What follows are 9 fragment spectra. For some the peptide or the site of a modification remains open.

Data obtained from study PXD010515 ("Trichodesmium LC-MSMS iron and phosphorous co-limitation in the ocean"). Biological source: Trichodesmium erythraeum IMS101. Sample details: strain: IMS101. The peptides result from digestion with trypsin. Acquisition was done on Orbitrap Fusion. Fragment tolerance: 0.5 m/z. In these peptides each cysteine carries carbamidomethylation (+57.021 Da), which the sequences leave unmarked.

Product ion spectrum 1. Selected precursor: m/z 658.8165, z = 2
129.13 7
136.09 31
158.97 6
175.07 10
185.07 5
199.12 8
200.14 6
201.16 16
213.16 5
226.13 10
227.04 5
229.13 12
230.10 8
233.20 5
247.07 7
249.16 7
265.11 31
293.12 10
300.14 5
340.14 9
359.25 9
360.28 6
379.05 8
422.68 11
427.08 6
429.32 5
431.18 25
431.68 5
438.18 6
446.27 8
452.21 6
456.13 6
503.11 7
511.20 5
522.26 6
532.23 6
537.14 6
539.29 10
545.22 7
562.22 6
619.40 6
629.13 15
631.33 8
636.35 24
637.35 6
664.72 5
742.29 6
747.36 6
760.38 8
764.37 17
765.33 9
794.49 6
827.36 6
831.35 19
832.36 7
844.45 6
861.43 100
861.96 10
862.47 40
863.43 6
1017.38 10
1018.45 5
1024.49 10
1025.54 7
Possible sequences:
- EYYPQNYALR, near certain
Peak annotations: 136.09 = imm(Y), 175.07 = y1, 265.11 = a2, 293.12 = b2, 359.25 = y3, 431.18 = y7^2, 438.18 = b3-H2O, 456.13 = b3, 522.26 = y4, 619.40 = y5-NH3, 636.35 = y5, 637.35 = y5 13C, 747.36 = y6-NH3, 764.37 = y6, 765.33 = y6 13C, 844.45 = y7-NH3, 861.43 = y7, 1024.49 = y8, 1025.54 = y8 13C

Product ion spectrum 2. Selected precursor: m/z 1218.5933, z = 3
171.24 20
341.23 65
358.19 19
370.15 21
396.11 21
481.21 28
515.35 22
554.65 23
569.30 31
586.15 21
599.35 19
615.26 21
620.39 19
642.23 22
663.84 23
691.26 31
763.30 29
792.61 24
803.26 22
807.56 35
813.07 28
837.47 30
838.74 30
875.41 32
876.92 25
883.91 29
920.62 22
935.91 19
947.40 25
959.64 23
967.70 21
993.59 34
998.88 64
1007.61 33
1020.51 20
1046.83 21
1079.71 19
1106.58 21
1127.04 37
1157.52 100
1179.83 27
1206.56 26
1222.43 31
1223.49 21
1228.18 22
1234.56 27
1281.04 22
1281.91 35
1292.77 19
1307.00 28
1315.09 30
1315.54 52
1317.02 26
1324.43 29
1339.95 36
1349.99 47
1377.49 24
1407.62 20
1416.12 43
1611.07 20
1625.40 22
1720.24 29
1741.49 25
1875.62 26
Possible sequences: not identified

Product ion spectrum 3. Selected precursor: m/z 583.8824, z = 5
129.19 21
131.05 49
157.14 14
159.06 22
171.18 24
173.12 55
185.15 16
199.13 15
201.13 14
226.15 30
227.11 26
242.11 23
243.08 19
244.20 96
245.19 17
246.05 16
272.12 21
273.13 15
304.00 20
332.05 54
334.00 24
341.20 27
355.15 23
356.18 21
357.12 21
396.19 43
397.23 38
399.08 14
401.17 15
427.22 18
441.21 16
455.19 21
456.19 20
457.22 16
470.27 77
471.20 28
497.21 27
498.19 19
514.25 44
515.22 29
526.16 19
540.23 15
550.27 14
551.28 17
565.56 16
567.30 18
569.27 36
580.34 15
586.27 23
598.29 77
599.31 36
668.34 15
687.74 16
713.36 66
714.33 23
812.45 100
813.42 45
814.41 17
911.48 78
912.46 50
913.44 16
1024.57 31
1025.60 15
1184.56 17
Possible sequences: no peptide assigned

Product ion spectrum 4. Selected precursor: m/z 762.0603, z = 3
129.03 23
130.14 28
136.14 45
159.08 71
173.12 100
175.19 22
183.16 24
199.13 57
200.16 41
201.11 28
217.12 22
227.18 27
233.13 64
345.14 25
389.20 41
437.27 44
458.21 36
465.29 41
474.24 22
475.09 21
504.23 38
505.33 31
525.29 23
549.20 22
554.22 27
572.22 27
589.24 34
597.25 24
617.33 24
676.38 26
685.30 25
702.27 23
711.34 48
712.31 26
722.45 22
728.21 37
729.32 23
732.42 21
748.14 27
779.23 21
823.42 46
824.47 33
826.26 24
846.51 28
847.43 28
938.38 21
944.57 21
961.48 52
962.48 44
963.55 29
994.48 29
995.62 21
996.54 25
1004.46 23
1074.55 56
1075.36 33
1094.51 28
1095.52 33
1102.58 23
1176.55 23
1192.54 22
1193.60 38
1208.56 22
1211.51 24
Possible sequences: none found

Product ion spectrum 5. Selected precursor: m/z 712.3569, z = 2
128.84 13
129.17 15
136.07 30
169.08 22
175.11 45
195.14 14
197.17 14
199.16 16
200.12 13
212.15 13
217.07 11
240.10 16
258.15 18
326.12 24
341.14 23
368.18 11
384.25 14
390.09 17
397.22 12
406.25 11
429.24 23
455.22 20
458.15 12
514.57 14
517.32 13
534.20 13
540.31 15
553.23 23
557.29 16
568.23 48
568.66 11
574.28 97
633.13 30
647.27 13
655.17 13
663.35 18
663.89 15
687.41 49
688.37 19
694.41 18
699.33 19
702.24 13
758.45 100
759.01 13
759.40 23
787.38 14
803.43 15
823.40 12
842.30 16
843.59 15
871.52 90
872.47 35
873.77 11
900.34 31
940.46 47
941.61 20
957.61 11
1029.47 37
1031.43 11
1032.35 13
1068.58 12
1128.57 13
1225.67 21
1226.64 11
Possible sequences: no peptide assigned

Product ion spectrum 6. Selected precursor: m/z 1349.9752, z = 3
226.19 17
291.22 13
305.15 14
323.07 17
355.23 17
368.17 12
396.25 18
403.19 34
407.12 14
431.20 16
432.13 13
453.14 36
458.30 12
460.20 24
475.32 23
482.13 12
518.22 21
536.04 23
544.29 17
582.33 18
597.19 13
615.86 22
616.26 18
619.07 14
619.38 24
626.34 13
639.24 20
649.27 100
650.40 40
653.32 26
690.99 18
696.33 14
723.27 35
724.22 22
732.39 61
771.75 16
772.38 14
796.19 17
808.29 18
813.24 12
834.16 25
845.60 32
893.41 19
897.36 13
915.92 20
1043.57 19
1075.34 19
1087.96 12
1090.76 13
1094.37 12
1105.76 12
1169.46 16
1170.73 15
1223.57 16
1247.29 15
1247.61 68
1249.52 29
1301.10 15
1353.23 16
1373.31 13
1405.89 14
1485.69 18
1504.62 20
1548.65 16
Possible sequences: unassigned

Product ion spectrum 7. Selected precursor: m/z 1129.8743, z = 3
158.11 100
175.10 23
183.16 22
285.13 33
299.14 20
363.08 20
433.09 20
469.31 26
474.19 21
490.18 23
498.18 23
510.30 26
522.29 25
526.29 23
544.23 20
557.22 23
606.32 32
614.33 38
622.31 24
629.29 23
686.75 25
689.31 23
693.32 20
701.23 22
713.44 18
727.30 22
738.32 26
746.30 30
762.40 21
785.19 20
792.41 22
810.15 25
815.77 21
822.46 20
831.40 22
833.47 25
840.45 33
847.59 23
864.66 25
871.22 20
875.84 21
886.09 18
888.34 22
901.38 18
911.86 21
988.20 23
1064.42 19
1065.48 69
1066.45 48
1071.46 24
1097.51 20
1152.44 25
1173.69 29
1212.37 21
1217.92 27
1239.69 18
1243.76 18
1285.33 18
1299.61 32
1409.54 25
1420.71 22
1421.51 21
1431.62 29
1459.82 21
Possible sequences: not identified

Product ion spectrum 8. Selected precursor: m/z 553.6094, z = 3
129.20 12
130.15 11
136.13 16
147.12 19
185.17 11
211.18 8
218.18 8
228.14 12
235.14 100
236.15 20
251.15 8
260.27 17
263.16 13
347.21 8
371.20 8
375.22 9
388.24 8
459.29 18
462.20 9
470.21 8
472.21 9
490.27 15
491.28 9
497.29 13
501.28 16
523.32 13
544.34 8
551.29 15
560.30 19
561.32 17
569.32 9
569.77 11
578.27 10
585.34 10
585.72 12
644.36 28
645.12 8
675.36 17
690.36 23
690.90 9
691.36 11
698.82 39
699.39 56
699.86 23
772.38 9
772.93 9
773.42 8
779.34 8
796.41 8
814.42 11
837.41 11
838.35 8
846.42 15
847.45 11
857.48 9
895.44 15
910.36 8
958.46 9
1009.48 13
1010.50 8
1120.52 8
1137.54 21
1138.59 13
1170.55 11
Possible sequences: unknown

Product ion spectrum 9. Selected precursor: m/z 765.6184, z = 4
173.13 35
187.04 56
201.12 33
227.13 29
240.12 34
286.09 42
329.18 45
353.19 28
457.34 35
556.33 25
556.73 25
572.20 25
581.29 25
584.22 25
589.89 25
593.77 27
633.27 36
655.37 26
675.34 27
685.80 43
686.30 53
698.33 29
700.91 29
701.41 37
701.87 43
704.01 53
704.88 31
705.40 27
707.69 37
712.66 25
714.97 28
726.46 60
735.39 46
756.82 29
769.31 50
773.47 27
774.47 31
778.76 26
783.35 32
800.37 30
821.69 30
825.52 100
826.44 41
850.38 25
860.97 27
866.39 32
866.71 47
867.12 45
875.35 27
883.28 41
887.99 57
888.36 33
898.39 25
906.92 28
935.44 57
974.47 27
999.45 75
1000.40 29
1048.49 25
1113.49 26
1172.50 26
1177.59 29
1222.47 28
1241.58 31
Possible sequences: none found